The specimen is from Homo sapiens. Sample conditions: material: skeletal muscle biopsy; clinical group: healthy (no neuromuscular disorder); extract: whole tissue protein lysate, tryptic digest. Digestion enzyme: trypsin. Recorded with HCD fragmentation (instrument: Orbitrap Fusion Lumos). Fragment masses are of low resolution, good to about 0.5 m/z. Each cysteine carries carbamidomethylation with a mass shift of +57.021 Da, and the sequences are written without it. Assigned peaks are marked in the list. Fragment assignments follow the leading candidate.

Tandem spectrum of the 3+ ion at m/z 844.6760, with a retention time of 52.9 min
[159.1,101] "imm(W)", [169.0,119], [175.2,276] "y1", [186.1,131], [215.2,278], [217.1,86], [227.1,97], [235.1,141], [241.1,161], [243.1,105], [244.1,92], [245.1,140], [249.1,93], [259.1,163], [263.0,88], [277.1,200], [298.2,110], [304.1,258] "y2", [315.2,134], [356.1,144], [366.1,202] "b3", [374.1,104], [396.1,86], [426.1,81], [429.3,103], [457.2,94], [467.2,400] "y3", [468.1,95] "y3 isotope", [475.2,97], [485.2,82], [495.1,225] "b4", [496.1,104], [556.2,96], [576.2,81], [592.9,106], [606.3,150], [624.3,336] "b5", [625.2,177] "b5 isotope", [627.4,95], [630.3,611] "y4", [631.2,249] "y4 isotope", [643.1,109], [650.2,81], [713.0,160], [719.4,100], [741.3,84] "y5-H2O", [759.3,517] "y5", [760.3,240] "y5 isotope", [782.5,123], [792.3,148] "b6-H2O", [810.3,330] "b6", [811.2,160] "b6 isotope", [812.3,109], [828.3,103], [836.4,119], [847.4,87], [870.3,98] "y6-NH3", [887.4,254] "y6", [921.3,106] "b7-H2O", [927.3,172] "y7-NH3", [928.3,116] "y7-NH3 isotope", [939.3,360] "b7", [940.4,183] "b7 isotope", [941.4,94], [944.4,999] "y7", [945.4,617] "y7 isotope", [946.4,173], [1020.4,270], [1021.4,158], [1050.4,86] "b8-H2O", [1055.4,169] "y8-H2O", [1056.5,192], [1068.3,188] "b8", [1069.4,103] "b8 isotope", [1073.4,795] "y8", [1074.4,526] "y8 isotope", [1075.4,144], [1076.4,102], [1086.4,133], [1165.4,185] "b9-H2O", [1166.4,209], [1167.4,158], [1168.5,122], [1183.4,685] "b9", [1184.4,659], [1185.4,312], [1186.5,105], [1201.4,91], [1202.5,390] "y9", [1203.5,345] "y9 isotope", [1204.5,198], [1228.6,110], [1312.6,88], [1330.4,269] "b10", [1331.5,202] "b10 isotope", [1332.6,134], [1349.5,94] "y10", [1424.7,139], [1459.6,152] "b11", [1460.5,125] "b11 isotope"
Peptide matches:
  EVHEEWEEDFEEGQEYYER: 99%
Monoisotopic mass: 2531.0037 Da | Precursor error: +1.0 ppm | Matched intensity: 59% | Backbone bonds with an ion: 16 of 18 | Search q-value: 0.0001 | Protein: Titin (TTN, Q8WZ42) | Position in protein: 10038-10056 | Precursor neutral mass: 2531.006 Da | Residues the ladder does not order: E1-H3